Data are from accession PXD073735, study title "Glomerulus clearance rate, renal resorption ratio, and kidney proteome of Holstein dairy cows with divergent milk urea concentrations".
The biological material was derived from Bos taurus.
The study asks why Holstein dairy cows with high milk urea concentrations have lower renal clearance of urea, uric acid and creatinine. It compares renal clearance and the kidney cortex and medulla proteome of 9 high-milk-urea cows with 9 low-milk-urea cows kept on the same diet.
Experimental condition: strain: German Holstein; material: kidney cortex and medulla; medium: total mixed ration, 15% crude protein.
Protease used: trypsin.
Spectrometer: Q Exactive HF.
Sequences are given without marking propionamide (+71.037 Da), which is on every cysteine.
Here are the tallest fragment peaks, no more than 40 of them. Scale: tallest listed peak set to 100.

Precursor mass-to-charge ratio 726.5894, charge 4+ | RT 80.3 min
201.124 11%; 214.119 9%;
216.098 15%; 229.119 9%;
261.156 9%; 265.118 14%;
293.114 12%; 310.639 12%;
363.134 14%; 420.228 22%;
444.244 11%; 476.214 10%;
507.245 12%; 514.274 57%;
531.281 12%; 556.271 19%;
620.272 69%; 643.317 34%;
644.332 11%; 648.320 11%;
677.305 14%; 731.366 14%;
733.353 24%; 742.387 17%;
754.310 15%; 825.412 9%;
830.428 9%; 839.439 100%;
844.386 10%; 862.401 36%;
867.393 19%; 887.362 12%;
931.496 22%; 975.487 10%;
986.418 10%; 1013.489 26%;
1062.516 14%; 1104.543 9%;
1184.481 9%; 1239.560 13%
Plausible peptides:
- SQM(ox)IYDIIDNSQGFYVCPVEPQNR [highly likely]
Modified residues: oxidation on M3
Error: +0.7 ppm
Cleavages seen: 10 of 23
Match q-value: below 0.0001
Source protein: Phosphoserine aminotransferase (PSAT1, A0A3S5ZPF7)
Residues: 343-366
Protein's organism: Bos taurus
Measured neutral mass: 2902.328 Da
Residues the ladder does not order: S1-Q2, Y5-D6, I8-V16, P21-R24
Interpreted peaks:
201.124 11% "internal-DI-CO"; 214.119 9% "?";
216.098 15% "b2"; 229.119 9% "internal-DI";
261.156 9% "?"; 265.118 14% "?";
293.114 12% "?"; 310.639 12% "?";
363.134 14% "b3"; 420.228 22% "?";
444.244 11% "?"; 476.214 10% "b4";
507.245 12% "y8²⁺"; 514.274 57% "y4";
531.281 12% "?"; 556.271 19% "?";
620.272 69% "?"; 643.317 34% "y5";
644.332 11% "?"; 648.320 11% "?";
677.305 14% "?"; 731.366 14% "?";
733.353 24% "?"; 742.387 17% "y6";
754.310 15% "b6"; 825.412 9% "?";
830.428 9% "?"; 839.439 100% "y7";
844.386 10% "?"; 862.401 36% "?";
867.393 19% "b7"; 887.362 12% "?";
931.496 22% "?"; 975.487 10% "?";
986.418 10% "?"; 1013.489 26% "y8";
1062.516 14% "?"; 1104.543 9% "?";
1184.481 9% "?"; 1239.560 13% "?"
Likely interfering peptide: EYFGGFGEVESIELPM(ox)DNK, charge 3, m/z 726.33; its peaks: y2 261.16, b2 293.11, y5 620.27, y6 733.35, y7 862.40, b8 887.36, y8 975.49, y9 1062.52